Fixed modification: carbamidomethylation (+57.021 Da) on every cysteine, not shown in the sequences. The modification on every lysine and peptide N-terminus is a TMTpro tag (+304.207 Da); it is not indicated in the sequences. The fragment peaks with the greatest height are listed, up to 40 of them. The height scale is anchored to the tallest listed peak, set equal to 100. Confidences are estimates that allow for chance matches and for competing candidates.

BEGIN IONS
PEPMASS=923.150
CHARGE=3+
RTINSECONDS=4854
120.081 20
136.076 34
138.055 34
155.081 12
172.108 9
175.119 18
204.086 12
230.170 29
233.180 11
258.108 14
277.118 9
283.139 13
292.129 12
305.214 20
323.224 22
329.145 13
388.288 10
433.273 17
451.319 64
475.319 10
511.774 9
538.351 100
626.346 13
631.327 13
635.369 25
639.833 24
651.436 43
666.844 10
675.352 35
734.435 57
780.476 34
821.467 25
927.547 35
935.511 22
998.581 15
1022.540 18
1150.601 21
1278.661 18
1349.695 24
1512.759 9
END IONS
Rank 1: QTTVSNSQQAYQEAFEISK, probability 0.99
Modified residues: only the fixed ones
Molecular formula: C108[13C]14H193N27[15N]4O41
Explained intensity: 70%
Cleavages seen: 16 of 18
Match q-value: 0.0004
Taxon: Homo sapiens
Order not shown by the fragments: Q12-E13
Explained peaks: 120.081 is immonium F, 136.076 is immonium Y, 258.108 is internal-QE, 277.118 is internal-FE, 292.129 is internal-YQ, 305.214 is tag ion, 329.145 is internal-QEA, 433.273 is b1, 451.319 is y1, 538.351 is y2, 635.369 is b3, 651.436 is y3, 734.435 is b4, 780.476 is y4, 821.467 is b5, 927.547 is y5, 935.511 is b6, 998.581 is y6, 1022.540 is b7, 1150.601 is b8, 1278.661 is b9, 1349.695 is b10, 1512.759 is b11

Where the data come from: This one is from Homo sapiens. The protease used was trypsin. These are HCD spectra acquired on Orbitrap Exploris 480.